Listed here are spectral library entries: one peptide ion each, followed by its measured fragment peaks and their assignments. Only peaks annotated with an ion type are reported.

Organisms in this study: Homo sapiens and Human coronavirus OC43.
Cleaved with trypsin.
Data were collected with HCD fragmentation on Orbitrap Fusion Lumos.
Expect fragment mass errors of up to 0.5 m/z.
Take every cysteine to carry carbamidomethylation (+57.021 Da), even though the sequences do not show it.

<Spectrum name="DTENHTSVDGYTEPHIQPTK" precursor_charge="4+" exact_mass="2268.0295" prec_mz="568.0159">
<mz>189.15 217.17 345.23 362.37 410.95 455.24 456.25 473.30 517.08 526.05 586.38 636.30 693.28 698.23 723.42 767.28 785.31 786.63 820.48 866.42 949.53 1050.62 1051.65</mz>
<h>53 21 47 21 100 10 18 14 8 39 18 47 17 9 16 21 23 17 89 8 13 20 13</h>
<label>"a2+" "b2+" "y3+" "y6++" "y7++" "y4-H2O+" "y4-NH3+" "y4+" "y9-H2O++" "y9++" "y5+" "y11++" "y12++" "b6+" "y6+" "b7-H2O+" "b7+" "y14++" "y7+" "b8-H2O+" "y8+" "y9+" "y9+ isotope"</label>
</Spectrum>
ID confidence: very high, 99%

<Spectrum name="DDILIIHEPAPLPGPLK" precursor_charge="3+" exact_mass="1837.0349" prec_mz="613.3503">
<mz>203.16 231.13 344.20 445.21 457.22 511.34 578.69 691.40 721.49 722.40 747.89 804.81 889.66 890.56 949.55 1018.59 1019.67 1117.65</mz>
<h>12 12 56 8 13 52 47 29 64 18 22 7 100 8 16 17 9 8</h>
<label>"a2+" "b2+" "b3+" "y9++" "b4+" "y5+" "y11++" "y13++" "y7+" "y7+ isotope" "y14++" "y15++" "y9+" "y9+ isotope" "b8+" "y10+" "y10+ isotope" "b10+"</label>
</Spectrum>
ID confidence: very high, 99%

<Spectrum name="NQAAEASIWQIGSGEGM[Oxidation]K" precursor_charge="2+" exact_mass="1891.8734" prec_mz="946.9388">
<mz>226.17 243.13 297.19 314.22 385.13 497.22 585.28 624.36 672.31 681.21 794.48 1108.72 1308.64 1379.67 1380.62 1508.61 1579.60</mz>
<h>22 49 24 100 21 12 12 16 15 30 31 30 12 13 12 17 10</h>
<label>"b2-NH3+" "b2+" "b3-NH3+" "b3+" "b4+" "b5-NH3+" "b6+" "y6+" "b7+" "y7+" "y8+" "y10+" "y12+" "y13+" "y13+ isotope" "y14+" "y15+"</label>
</Spectrum>
ID confidence: very high, 99%